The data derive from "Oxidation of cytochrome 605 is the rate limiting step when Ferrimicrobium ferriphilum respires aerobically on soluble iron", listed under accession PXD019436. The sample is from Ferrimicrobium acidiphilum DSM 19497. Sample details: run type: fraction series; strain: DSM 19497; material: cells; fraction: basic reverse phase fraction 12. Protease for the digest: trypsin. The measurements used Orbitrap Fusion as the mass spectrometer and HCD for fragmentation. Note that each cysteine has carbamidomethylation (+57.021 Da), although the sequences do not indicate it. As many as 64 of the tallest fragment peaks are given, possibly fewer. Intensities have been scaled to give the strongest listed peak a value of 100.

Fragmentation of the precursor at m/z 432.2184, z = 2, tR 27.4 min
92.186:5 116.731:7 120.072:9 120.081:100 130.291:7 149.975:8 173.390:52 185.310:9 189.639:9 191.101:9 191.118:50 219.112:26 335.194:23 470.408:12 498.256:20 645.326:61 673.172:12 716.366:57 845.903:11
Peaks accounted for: y3 at 335.194, y4 at 498.256, y5 at 645.326, y6 at 716.366, b2 at 219.112, a2 at 191.118, immonium F at 120.081
Potential peptides: {"FAFYSTK": "98%"}
PTMs: none
Formula: C43H58N8O11
Precursor mass error: -0.3 ppm
Intensity explained: 69%
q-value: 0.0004
Protein match: Neutral endopeptidase (pepO, A0A0D8FS07)
Stretches of unproven order: S5-K7